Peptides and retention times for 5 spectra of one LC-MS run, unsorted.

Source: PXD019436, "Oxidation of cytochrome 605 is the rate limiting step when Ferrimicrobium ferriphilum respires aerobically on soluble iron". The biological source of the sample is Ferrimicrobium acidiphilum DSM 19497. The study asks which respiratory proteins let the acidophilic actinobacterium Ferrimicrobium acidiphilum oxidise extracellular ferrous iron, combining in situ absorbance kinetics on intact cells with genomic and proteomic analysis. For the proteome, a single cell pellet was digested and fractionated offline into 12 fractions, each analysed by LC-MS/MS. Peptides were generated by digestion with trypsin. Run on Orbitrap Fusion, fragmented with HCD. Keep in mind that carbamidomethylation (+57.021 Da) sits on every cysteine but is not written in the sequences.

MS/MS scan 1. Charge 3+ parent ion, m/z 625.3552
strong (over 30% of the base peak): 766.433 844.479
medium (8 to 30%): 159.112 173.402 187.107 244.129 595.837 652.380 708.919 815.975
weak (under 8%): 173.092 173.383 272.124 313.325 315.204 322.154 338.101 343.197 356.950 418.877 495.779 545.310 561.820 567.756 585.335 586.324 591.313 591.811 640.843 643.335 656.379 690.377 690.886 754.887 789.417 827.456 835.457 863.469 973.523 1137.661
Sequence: SVGVDILTVGQYLRPTR
Probability: 99%
Runners-up: none close
Annotated peaks: 159.11 (a2), 187.11 (b2), 244.13 (b3), 272.12 (int GVD), 315.20 (a4), 343.20 (b4), 495.78 (y8(2+)), 545.31 (y9(2+)), 595.84 (y10(2+)), 652.38 (y11(2+)), 708.92 (y12(2+)), 766.43 (y13(2+)), 815.98 (y14(2+)), 844.48 (y15(2+)), 973.52 (y8-17)
tR = 40.1 min

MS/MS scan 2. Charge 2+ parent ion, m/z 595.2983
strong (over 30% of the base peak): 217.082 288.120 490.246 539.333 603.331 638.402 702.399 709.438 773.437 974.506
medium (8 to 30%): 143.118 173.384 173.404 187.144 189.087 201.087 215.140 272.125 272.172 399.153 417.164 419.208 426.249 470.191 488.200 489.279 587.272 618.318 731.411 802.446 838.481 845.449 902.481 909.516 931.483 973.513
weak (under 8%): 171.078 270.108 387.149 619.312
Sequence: TDAEAVLAM[Oxidation]PR
Probability: 99%
Runners-up: none close
Annotated peaks: 189.09 (a2), 201.09 (int AE), 217.08 (b2), 270.11 (b3-18), 272.13 (int AEA), 272.17 (y2), 288.12 (b3), 399.15 (b4-18), 417.16 (b4), 419.21 (y3), 426.25 (y4-64), 470.19 (b5-18), 488.20 (b5), 490.25 (y4), 539.33 (y5-64), 587.27 (b6), 603.33 (y5), 638.40 (y6-64), 702.40 (y6), 709.44 (y7-64), 773.44 (y7), 838.48 (y8-64), 902.48 (y8), 909.52 (y9-64), 973.51 (y9)
tR = 25.8 min

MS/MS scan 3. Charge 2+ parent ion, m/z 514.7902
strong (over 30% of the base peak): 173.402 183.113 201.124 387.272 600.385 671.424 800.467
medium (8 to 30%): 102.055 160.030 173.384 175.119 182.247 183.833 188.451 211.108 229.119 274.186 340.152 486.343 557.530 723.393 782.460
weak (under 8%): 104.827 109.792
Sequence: EVEANVIVR
Probability: 99%
Runners-up: none close
Annotated peaks: 102.06 (a1), 175.12 (y1), 201.12 (a2), 211.11 (b2-18), 229.12 (b2), 274.19 (y2), 340.15 (b3-18), 387.27 (y3), 486.34 (y4), 600.39 (y5), 671.42 (y6), 782.46 (y7-18), 800.47 (y7)
tR = 25.8 min

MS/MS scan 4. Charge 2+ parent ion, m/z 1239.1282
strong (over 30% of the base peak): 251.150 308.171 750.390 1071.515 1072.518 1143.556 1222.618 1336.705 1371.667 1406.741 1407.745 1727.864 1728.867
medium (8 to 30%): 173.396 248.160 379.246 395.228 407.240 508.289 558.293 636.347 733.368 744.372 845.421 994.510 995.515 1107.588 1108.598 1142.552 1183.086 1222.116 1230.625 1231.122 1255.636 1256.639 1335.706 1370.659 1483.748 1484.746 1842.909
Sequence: LHGVTQNPFLDLAPETWYFTK
Probability: 99%
Runners-up: none close
Annotated peaks: 248.16 (y2), 251.15 (b2), 308.17 (b3), 379.25 (a4), 395.23 (y3), 407.24 (b4), 508.29 (b5), 558.29 (y4), 636.35 (b6), 733.37 (b7-17), 744.37 (y5), 750.39 (b7), 845.42 (y6), 994.51 (b9), 995.52 (b9 isotope), 1071.52 (y8), 1072.52 (y8 isotope), 1107.59 (b10), 1108.60 (b10 isotope), 1142.55 (y9), 1143.56 (y9 isotope), 1222.62 (b11), 1230.63 (precursor-17(2+)), 1231.12 (precursor-17(2+) isotope), 1255.64 (y10), 1256.64 (y10 isotope), 1335.71 (b12), 1336.71 (b12 isotope), 1370.66 (y11), 1371.67 (y11 isotope), 1406.74 (b13), 1407.75 (b13 isotope), 1483.75 (y12), 1484.75 (y12 isotope), 1727.86 (y14)
tR = 44.0 min

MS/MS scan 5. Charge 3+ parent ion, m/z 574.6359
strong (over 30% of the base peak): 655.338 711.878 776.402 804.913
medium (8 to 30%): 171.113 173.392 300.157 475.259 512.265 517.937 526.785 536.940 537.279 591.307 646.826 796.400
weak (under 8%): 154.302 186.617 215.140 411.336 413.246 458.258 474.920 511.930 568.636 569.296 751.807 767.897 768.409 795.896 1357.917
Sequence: LGELQEHQEVVERR
Probability: 99%
Runners-up: none close
Annotated peaks: 171.11 (b2), 300.16 (b3), 413.25 (b4), 458.26 (y7(2+)), 474.92 (y11(3+)), 517.94 (y12(3+)), 526.79 (y8(2+)), 536.94 (y13(3+)), 537.28 (y13(3+) isotope), 568.64 (precursor-18(3+)), 591.31 (y9(2+)), 646.83 (y10-17(2+)), 655.34 (y10(2+)), 711.88 (y11(2+)), 767.90 (y12-17(2+)), 776.40 (y12(2+)), 796.40 (y13-17(2+)), 804.91 (y13(2+))
tR = 22.0 min